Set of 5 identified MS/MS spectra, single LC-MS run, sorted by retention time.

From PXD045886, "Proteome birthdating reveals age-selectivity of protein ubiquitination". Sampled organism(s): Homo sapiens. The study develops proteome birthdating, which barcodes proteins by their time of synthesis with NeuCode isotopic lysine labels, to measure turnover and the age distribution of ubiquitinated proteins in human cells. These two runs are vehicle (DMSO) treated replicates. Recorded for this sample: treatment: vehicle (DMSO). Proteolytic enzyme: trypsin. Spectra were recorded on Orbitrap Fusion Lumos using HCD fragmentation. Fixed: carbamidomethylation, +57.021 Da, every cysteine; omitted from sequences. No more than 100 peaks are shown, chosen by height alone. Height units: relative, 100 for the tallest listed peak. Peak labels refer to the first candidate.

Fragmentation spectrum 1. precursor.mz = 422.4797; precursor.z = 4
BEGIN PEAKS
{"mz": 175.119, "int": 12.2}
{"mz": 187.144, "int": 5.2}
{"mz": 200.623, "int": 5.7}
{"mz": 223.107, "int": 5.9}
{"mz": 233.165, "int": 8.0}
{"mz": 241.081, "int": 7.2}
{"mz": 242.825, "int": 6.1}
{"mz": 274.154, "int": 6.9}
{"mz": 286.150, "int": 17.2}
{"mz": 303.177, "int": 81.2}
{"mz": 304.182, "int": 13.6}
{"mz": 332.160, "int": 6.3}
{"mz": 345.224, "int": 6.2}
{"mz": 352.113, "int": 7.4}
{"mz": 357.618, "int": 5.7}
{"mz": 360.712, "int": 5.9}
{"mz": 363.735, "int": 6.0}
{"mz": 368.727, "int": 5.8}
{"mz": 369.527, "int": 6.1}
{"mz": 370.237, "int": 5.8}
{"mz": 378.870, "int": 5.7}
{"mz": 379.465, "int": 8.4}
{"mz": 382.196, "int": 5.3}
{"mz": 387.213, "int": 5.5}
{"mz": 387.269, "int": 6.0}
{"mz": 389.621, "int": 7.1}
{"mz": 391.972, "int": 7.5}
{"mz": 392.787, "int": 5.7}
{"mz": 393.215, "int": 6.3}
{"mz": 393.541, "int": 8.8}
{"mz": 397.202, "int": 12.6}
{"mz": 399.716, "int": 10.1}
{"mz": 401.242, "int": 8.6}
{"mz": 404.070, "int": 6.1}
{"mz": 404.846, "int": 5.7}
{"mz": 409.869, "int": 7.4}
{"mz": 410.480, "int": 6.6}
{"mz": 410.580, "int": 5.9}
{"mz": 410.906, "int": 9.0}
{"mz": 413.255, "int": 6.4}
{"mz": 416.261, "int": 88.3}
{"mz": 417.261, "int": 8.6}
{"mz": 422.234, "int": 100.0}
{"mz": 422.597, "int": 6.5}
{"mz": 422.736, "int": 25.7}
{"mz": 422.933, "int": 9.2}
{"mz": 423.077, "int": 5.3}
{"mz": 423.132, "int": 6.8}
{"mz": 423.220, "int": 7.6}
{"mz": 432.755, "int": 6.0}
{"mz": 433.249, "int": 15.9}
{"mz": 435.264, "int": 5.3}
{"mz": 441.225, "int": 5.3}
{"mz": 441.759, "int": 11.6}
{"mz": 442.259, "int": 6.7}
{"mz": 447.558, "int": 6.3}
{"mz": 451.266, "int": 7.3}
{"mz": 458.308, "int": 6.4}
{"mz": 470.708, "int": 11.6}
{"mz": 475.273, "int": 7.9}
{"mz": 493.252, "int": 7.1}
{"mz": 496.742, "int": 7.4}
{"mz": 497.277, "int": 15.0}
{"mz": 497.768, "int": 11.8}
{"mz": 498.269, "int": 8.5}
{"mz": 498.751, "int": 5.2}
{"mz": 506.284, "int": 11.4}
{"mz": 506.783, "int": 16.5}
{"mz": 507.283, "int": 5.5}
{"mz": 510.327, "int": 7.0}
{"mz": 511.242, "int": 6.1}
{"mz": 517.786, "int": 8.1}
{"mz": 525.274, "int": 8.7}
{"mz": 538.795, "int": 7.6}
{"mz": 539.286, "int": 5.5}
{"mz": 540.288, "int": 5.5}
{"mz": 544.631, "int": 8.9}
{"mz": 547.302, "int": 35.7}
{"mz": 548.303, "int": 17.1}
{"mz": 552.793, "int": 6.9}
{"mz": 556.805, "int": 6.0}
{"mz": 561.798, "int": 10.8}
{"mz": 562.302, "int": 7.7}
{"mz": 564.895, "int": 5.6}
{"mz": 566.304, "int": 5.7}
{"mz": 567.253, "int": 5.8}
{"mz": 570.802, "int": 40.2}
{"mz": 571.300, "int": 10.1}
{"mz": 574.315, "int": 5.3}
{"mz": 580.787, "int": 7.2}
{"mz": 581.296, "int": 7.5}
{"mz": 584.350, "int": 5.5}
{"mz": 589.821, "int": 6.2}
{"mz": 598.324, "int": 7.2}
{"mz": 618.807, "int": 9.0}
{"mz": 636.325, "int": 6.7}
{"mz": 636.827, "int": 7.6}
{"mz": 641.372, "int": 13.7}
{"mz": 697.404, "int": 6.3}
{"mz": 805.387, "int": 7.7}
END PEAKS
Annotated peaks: 175.119 [y1] | 274.154 [y4^2] | 286.150 [y2-NH3] | 303.177 [y2] | 304.182 [y2 iso1] | 368.727 [b5-H2O^2] | 416.261 [y3] | 417.261 [y3 iso1] | 432.755 [b6-H2O^2] | 433.249 [b6-NH3^2] | 441.759 [b6^2] | 442.259 [b6^2 iso1] | 497.277 [b7-H2O^2] | 497.768 [b7-NH3^2] | 498.269 [b7-NH3^2 iso1] | 506.284 [b7^2] | 525.274 [y11^3] | 547.302 [y4] | 548.303 [y4 iso1] | 561.798 [b8-H2O^2] | 562.302 [b8-H2O^2 iso1] | 570.802 [b8^2] | 571.300 [b8^2 iso1] | 636.325 [b9^2] | 636.827 [b9^2 iso1] | 641.372 [b4] | 805.387 [y6]
Plausible peptides:
1. LREK(gg)LQEEMLQR (99%)
Bond coverage: 8 of 11 | Species: Homo sapiens | Residues the ladder does not order: R2-K4, L5-Q6

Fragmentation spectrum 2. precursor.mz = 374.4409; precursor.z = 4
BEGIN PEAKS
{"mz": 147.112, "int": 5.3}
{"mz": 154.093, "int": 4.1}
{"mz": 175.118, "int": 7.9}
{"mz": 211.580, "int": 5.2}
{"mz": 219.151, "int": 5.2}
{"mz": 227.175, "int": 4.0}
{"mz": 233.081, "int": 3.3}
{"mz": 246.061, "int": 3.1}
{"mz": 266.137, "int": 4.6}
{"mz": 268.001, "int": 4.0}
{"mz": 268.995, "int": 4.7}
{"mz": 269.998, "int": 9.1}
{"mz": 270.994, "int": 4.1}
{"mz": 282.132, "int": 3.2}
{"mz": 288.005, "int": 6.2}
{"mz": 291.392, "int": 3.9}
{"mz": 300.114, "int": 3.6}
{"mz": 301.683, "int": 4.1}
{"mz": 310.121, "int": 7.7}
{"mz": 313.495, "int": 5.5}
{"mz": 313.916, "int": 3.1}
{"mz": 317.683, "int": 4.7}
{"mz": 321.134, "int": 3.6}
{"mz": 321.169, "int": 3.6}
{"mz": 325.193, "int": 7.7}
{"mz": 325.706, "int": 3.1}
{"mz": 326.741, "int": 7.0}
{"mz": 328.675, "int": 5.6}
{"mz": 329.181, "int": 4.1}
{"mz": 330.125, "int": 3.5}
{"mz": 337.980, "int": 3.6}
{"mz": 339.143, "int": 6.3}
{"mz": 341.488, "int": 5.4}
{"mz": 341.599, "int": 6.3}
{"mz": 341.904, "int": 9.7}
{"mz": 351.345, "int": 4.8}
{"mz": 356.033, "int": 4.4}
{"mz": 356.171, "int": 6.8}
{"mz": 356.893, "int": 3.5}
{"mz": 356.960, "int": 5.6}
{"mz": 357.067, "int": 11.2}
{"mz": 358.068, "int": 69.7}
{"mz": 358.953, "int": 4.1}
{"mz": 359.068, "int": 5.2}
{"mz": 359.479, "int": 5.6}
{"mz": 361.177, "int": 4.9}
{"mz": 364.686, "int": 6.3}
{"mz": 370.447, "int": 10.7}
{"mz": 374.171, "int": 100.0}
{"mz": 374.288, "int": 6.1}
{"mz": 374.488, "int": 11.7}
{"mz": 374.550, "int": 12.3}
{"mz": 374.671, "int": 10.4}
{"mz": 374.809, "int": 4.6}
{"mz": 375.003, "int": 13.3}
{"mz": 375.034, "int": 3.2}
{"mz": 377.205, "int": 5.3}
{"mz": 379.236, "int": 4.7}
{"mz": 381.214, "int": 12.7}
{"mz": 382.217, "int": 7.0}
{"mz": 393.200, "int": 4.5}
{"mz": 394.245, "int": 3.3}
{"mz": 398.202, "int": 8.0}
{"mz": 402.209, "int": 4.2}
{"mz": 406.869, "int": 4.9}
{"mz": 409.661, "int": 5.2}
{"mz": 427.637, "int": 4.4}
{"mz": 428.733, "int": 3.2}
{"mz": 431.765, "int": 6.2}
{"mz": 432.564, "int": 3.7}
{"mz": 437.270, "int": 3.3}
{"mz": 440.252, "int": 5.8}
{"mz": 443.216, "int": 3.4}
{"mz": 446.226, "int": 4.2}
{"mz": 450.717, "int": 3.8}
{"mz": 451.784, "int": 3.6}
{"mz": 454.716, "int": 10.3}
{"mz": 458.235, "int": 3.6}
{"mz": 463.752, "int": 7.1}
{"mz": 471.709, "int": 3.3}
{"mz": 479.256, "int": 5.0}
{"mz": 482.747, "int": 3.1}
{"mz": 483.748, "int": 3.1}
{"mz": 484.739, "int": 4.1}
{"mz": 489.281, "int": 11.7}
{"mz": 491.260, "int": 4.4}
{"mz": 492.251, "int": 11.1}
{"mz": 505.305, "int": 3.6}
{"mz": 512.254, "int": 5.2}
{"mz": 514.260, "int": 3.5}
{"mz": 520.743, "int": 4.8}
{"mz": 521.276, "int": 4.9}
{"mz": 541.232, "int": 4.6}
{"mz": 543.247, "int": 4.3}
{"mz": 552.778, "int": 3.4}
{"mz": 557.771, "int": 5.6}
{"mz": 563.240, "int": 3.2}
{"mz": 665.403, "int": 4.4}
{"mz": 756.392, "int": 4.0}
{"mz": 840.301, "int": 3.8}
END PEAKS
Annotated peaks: 147.112 [y1] | 381.214 [y3] | 382.217 [y3 iso1] | 492.251 [b7^2] | 512.254 [y4] | 557.771 [b8^2]
Plausible peptides:
1. LDHK(gg)FDLMYAK (90%)
Bond coverage: 3 of 10 | Residues the ladder does not order: L1-L7, Y9-A10

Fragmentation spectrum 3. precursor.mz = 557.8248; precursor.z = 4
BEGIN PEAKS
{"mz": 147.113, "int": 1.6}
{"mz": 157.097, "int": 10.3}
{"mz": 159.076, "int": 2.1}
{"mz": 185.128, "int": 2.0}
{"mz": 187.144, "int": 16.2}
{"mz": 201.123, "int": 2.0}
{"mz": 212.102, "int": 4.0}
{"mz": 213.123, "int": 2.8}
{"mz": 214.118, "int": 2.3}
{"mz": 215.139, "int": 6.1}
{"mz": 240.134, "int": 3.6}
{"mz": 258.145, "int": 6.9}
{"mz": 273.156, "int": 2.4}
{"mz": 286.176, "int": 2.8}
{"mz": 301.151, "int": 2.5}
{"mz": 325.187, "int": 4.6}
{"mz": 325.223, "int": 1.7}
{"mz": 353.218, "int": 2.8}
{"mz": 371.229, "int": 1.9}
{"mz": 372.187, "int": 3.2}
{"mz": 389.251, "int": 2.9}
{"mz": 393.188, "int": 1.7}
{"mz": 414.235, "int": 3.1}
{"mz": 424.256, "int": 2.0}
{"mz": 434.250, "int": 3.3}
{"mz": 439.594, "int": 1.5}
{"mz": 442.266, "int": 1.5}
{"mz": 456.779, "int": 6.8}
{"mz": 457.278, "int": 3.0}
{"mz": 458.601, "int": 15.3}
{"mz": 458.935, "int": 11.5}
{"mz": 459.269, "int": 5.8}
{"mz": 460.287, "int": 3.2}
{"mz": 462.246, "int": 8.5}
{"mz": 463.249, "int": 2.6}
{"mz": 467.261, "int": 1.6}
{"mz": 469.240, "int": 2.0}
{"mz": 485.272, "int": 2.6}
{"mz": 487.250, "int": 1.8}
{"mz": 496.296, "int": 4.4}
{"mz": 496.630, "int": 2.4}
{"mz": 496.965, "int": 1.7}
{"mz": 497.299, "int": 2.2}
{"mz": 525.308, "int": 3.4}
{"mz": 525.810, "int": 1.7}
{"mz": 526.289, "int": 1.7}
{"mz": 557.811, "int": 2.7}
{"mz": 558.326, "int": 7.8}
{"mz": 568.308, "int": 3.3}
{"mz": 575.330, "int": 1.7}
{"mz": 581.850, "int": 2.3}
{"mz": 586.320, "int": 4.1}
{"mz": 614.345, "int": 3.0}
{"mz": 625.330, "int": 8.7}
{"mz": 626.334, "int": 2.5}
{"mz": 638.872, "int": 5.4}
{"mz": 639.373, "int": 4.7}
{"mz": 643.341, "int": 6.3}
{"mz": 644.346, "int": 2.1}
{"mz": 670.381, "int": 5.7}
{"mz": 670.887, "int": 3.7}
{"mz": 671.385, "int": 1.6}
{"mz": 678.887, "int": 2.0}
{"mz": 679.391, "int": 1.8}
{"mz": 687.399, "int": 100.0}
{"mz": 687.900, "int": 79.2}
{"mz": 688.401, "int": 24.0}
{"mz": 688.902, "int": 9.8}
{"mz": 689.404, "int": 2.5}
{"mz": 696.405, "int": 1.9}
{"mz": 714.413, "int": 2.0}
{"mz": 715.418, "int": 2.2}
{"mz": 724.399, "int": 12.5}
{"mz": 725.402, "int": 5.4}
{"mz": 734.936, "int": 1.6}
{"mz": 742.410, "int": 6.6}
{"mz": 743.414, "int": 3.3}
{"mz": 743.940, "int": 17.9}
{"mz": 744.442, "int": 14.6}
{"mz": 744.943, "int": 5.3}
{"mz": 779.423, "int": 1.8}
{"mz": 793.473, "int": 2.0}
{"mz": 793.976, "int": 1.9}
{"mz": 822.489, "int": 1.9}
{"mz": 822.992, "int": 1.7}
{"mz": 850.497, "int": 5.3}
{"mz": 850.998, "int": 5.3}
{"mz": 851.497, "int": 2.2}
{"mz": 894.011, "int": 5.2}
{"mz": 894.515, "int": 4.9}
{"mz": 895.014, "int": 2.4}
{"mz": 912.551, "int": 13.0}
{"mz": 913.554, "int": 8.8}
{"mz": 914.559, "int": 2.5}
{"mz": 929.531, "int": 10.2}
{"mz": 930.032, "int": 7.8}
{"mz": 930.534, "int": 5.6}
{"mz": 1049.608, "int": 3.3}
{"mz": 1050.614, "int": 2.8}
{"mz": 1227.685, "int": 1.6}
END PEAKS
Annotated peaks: 147.113 [y1] | 157.097 [b2] | 159.076 [internal AS] | 185.128 [internal IA] | 187.144 [internal TI-CO] | 201.123 [internal VT] | 212.102 [internal PN] | 214.118 [internal GGV] | 215.139 [internal TI] | 240.134 [b3-H2O] | 258.145 [b3] | 286.176 [internal TIA] | 301.151 [internal SGGV] | 325.187 [internal LPN] | 353.218 [b4-H2O] | 371.229 [b4] | 389.251 [y2] | 424.256 [b5-H2O] | 442.266 [b5] | 456.779 [y7^2] | 457.278 [y7^2 iso1] | 458.601 [y11^3] | 458.935 [y11^3 iso1] | 459.269 [y11^3 iso2] | 460.287 [y3] | 462.246 [internal PNIH] | 463.249 [internal PNIH iso1] | 496.296 [y12^3] | 496.630 [y12^3 iso1] | 496.965 [y12^3 iso2] | 497.299 [y12^3 iso3] | 525.308 [y8^2] | 525.810 [y8^2 iso1] | 558.326 [a7] | 568.308 [b7-H2O] | 581.850 [y9^2] | 586.320 [b7] | 625.330 [b8-H2O] | 626.334 [b8-H2O iso1] | 638.872 [y10^2] | 639.373 [y10^2 iso1] | 643.341 [b8] | 644.346 [b8 iso1] | 678.887 [y11-NH3^2] | 679.391 [y11-NH3^2 iso1] | 687.399 [y11^2] | 687.900 [y11^2 iso1] | 688.401 [y11^2 iso2] | 688.902 [y11^2 iso3] | 714.413 [a9] | 724.399 [b9-H2O] | 725.402 [b9-H2O iso1] | 734.936 [y12-H2O^2] | 742.410 [b9] | 743.414 [b9 iso1] | 743.940 [y12^2] | 744.442 [y12^2 iso1] | 744.943 [y12^2 iso2] | 793.473 [y13^2] | 793.976 [y13^2 iso1] | 850.497 [y15^2] | 850.998 [y15^2 iso1] | 851.497 [y15^2 iso2] | 894.011 [y16^2] | 894.515 [y16^2 iso1] | 895.014 [y16^2 iso2] | 912.551 [y7] | 913.554 [y7 iso1] | 914.559 [y7 iso2] | 929.531 [y17^2] | 930.032 [y17^2 iso1] | 930.534 [y17^2 iso2] | 1049.608 [y8] | 1050.614 [y8 iso1]
Plausible peptides:
1. GVTIASGGVLPNIHPELLAK(gg)K (99%)
Bond coverage: 16 of 20 | Species: Homo sapiens | Residues the ladder does not order: G1-V2, P15-L18

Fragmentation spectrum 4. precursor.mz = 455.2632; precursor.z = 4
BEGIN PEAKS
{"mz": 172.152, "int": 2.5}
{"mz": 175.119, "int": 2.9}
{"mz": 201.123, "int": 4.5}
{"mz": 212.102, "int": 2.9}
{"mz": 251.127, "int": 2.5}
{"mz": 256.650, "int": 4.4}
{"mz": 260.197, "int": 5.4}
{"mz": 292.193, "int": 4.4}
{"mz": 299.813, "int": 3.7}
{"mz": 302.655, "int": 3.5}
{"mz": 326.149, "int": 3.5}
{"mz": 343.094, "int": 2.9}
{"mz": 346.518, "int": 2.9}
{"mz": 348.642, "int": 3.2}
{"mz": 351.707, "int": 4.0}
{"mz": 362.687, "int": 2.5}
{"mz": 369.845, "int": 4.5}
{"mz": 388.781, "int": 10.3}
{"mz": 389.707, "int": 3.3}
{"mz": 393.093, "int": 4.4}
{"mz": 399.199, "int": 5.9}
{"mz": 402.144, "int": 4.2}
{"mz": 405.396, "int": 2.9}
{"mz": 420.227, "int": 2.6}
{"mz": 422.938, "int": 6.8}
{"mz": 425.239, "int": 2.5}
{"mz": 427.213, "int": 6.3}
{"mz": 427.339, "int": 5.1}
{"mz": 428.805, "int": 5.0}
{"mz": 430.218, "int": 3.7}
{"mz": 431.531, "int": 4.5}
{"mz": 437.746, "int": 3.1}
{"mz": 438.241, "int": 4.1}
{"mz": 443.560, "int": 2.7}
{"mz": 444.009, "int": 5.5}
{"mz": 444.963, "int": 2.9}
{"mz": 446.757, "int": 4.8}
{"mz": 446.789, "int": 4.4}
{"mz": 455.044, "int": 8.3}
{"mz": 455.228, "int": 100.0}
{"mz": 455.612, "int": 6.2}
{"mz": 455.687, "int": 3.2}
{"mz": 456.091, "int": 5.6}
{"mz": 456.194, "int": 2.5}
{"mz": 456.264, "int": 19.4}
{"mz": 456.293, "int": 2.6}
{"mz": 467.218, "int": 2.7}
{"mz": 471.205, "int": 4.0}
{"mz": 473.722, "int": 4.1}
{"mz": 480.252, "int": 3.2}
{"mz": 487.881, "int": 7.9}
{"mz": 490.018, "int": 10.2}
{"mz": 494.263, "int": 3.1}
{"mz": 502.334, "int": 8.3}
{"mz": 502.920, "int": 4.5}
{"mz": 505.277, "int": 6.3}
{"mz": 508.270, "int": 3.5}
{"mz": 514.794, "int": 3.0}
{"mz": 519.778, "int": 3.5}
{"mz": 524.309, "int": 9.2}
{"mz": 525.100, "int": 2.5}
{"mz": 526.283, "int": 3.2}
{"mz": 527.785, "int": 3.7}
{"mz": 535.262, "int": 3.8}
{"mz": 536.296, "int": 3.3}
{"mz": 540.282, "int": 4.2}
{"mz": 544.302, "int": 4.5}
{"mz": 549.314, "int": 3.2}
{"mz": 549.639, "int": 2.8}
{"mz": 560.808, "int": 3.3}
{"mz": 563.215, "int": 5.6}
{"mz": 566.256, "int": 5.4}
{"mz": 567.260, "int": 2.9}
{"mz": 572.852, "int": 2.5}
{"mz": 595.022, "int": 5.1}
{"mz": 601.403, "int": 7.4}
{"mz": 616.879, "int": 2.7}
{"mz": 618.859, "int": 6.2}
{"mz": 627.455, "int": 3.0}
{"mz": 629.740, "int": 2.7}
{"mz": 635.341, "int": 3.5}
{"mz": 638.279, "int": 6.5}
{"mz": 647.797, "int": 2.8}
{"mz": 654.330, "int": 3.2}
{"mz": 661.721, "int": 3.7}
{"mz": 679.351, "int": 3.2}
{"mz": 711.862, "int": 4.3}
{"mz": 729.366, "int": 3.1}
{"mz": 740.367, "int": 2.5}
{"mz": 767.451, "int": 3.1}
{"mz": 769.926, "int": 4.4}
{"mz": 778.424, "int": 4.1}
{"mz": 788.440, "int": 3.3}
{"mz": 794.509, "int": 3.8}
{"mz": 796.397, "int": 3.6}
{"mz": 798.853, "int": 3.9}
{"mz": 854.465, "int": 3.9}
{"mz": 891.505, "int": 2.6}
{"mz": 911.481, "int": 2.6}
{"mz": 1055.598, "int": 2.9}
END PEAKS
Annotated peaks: 260.197 [y2] | 437.746 [b8-NH3^2] | 502.334 [y3] | 519.778 [y7-NH3^2] | 527.785 [b9^2] | 601.403 [y4] | 891.505 [b8] | 1055.598 [y7]
Plausible peptides:
1. LTLHGLQQYYVK(gg)LK (85%)
2. LTLHGLQQYYVKLK(gg) (5%)
Bond coverage: 6 of 13 | Residues the ladder does not order: L1-Q7, L13-K14

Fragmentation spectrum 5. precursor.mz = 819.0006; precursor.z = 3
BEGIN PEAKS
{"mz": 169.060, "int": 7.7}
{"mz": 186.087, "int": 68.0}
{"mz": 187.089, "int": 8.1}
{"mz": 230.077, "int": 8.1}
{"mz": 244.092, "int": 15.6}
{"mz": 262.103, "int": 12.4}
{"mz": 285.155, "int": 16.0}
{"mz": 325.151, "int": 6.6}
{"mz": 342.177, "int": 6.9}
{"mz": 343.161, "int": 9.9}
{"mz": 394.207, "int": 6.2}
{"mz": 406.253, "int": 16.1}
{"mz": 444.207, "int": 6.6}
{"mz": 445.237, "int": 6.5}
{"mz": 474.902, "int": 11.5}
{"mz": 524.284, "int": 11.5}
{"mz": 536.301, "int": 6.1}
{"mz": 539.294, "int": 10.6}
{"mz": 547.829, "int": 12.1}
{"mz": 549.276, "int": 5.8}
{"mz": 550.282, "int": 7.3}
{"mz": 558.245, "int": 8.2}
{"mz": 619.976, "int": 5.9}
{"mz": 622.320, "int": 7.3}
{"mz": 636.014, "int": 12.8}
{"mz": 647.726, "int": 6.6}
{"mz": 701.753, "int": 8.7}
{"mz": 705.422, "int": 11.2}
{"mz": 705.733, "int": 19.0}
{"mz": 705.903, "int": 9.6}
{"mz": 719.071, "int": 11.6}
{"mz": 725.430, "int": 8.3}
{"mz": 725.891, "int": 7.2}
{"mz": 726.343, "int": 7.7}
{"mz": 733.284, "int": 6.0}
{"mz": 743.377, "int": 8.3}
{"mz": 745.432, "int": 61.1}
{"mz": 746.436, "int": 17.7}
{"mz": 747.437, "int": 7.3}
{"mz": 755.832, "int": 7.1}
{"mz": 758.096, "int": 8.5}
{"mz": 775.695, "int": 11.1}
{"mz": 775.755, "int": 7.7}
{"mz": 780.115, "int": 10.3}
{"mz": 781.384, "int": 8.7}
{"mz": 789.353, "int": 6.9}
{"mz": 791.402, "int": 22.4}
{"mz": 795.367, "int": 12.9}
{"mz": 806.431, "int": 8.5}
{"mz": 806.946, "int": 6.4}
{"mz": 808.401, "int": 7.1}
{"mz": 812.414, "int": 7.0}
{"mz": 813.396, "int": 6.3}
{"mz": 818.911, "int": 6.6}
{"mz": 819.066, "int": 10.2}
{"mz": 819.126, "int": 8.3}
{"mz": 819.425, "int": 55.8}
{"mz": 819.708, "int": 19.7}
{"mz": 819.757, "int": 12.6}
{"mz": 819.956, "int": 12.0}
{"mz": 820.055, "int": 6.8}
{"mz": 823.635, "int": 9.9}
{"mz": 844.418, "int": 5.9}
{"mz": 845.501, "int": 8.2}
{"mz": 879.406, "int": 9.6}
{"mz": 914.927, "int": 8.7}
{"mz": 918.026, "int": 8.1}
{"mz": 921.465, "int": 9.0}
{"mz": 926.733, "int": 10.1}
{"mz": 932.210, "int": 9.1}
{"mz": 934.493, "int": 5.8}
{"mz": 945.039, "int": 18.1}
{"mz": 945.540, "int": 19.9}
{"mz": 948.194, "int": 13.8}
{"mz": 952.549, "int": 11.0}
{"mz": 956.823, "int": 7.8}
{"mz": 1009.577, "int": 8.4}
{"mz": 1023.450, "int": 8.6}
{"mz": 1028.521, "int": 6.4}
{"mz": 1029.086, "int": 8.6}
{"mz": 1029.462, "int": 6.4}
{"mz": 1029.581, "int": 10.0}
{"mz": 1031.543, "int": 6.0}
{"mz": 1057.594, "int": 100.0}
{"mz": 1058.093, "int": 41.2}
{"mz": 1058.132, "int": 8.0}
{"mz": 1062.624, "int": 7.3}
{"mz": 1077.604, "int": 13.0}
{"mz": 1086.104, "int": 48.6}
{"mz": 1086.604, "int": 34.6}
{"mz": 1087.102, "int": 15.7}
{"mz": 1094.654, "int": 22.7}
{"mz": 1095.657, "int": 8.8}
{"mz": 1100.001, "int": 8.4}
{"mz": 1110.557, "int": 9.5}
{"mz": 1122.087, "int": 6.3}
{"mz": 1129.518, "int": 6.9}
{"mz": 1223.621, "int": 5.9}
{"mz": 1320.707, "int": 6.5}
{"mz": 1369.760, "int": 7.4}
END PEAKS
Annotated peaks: 230.077 [b2] | 244.092 [y2-H2O] | 262.103 [y2] | 325.151 [b3-H2O] | 343.161 [b3] | 444.207 [b4] | 726.343 [b6-NH3] | 743.377 [b6] | 844.418 [b7]
Plausible peptides:
1. DNLTLWTSDSAGEECDAAEGAEN (85%)
Bond coverage: 6 of 22 | Species: Homo sapiens | Residues the ladder does not order: D1-N2, L5-W6, S8-A21, E22-N23